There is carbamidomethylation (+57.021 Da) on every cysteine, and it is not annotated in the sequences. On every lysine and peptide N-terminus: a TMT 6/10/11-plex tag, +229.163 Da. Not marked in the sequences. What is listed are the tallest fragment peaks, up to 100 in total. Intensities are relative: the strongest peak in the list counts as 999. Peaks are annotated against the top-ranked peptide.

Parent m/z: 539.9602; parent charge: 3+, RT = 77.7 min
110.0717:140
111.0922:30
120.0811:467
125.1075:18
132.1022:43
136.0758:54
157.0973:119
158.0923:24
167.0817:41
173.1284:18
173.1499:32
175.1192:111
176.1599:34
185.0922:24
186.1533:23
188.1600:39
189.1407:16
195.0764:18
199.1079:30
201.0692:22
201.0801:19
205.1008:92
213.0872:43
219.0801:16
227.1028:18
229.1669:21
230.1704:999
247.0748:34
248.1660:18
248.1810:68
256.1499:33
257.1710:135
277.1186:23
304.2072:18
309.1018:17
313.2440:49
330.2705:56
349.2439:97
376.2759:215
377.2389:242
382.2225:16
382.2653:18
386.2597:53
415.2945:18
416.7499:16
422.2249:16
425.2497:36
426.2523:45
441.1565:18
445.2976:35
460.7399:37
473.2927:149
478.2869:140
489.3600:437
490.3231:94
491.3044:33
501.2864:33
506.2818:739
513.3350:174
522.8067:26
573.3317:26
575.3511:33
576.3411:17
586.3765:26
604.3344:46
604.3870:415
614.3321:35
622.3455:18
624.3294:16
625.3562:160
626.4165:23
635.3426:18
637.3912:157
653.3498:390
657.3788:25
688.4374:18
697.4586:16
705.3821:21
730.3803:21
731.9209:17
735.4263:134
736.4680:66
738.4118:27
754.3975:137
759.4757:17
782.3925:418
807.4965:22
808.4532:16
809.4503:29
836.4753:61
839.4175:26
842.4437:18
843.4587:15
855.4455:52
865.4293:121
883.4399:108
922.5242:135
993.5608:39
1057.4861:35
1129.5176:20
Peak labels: 132.1022 (y1+), 489.3600 (y2+), 604.3870 (y3+), 735.4263 (y4+), 836.4753 (y5+), 377.2389 (b1+), 506.2818 (b2+), 653.3498 (b3+), 782.3925 (b4+), 883.4399 (b5+), 1129.5176 (b7+), 586.3765 (y3-H2O+), 635.3426 (b3-H2O+), 865.4293 (b5-H2O+), 349.2439 (a1+), 478.2869 (a2+), 625.3562 (a3+), 754.3975 (a4+), 855.4455 (a5+), 219.0801 (internal MD-CO), 247.0748 (internal MD), 277.1186 (internal EF), 445.2976 (internal DK-CO), 473.2927 (internal DK), 604.3344 (internal MDK), 705.3821 (internal TMDK), 120.0811 (imm(F)), 230.1704 (intact tag)
Hits:
- FEFETMDKL	0.99
Mods: only the fixed ones
Elemental formula: C69[13C]8H118N12[15N]2O21S
Calculated mass: 1616.8526 Da
Error: +3.8 ppm
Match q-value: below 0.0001
Source protein: Ribulose bisphosphate carboxylase large chain (cbbL, Q31NB3)
Residues: 464-472
Precursor neutral mass: 1616.859 Da
Residues whose order the peaks leave open: none
Probable co-eluting peptide: FLFVADAIHK, charge 3, m/z 540.33; its peaks: 376.2759 (y1+), 490.3231 (b2+), 513.3350 (y2+), 626.4165 (y3+), 637.3912 (b3+), 697.4586 (y4+), 807.4965 (b5+), 922.5242 (b6+), 993.5608 (b7+)

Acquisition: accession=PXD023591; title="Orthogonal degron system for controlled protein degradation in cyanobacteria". The specimen is from Synechococcus elongatus PCC 7942 = FACHB-805. Sample conditions: strain: PCC 7942; method: TMT labelling, nanoLC-MS/MS Q Exactive HF-X, HCD DDA; mixed conditions: uninduced, 2 h induced, 4 h induced degron system (3 replicates each). The proteins were cleaved with trypsin.